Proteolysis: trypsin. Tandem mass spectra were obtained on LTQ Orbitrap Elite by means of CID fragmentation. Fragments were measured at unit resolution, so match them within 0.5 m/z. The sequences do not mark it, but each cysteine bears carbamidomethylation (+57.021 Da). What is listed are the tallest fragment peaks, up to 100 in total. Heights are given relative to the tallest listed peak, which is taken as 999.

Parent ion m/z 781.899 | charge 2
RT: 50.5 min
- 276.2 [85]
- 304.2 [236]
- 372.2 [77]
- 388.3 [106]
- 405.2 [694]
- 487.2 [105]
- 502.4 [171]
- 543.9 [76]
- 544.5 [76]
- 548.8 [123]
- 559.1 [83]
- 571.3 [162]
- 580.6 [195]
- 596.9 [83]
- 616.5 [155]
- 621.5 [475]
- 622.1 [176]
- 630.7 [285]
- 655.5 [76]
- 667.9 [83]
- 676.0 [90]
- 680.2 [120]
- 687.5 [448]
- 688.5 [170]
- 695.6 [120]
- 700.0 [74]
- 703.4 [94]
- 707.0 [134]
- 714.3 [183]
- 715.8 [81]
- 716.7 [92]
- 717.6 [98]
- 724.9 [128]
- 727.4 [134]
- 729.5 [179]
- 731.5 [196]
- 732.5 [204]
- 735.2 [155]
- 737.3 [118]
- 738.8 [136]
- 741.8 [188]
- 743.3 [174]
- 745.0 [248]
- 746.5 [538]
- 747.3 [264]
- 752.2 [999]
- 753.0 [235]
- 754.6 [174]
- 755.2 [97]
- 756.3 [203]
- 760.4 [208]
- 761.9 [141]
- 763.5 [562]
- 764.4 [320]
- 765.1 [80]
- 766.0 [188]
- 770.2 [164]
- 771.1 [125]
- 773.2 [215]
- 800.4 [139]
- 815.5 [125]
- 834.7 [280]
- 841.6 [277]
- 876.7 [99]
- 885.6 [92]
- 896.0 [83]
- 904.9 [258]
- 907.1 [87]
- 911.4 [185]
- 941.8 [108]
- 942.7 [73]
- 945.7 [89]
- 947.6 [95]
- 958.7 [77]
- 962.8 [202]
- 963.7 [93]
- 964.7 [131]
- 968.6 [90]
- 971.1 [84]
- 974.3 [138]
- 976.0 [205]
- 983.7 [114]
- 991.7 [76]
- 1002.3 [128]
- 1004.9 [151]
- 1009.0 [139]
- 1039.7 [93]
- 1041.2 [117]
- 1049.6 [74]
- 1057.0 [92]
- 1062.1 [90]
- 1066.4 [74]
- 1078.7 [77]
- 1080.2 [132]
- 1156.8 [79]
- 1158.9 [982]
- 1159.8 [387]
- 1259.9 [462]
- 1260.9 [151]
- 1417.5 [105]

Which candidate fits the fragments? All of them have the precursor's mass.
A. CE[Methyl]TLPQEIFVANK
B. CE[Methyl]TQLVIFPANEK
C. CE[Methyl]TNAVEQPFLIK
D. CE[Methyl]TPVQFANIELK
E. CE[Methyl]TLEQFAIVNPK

Option D: CE[Methyl]TPVQFANIELK. Matching the b and y ions to the spectrum gives 6 for A, 7 for B, 6 for C, 14 for D and 5 for E.

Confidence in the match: 0.90
Identified fragments: 1158.9 -> y10, 405.2 -> b3, 1259.9 -> y11, 687.5 -> y6, 1159.8 -> y10 isotope, 630.7 -> y11^2, 834.7 -> y7, 304.2 -> b2, 773.2 -> p-H2O^2, 962.8 -> y8, 729.5 -> b6, 502.4 -> b4 or y4, 688.5 -> y6 isotope, 616.5 -> y5, 1260.9 -> y11 isotope, 876.7 -> b7, 947.6 -> b8, 963.7 -> y8 isotope, 945.7 -> y8-NH3, 276.2 -> a2, 1156.8 -> b10-H2O, 372.2 -> y3-NH3